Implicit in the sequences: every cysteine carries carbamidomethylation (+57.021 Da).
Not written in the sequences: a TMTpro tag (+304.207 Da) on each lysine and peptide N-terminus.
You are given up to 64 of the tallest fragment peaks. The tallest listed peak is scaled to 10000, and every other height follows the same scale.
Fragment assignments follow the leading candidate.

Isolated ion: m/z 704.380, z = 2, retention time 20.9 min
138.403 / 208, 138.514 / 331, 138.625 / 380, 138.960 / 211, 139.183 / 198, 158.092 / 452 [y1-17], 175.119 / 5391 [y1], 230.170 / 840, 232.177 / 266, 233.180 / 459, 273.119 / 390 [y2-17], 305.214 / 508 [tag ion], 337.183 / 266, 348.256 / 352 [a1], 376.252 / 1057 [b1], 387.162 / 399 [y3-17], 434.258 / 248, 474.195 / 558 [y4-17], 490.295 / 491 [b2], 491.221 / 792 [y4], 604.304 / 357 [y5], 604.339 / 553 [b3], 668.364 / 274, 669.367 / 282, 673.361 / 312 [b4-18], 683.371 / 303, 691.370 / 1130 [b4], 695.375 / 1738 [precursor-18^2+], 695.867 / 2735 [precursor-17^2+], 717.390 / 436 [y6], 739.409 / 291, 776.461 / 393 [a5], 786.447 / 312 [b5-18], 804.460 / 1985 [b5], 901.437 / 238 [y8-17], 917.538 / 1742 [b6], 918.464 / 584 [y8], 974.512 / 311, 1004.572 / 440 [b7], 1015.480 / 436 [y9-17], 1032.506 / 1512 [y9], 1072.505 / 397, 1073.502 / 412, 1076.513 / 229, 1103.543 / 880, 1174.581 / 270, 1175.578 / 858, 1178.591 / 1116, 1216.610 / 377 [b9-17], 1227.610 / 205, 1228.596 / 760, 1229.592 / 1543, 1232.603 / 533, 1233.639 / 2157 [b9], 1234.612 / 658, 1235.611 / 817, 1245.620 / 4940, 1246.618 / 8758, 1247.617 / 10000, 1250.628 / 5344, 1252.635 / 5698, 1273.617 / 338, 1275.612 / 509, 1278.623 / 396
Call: ANNSLISNDR (confident, 99%)
Molecular formula: C51[13C]7H99N17[15N]2O21
Calculated monoisotopic mass: 1406.7438 Da
Bond coverage: 8 of 9
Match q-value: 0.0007
Observed mass: 1406.745 Da
Stretches of unproven order: N8-D9

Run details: The sample analysed here came from Mus musculus. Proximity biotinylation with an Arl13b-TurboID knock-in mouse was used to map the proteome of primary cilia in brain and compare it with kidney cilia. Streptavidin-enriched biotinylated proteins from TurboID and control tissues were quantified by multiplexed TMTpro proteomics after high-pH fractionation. Sample details: extract: streptavidin-enriched biotinylated proteins; fraction: fraction 4. Proteolytic enzyme: trypsin. Ion dissociation was performed by HCD.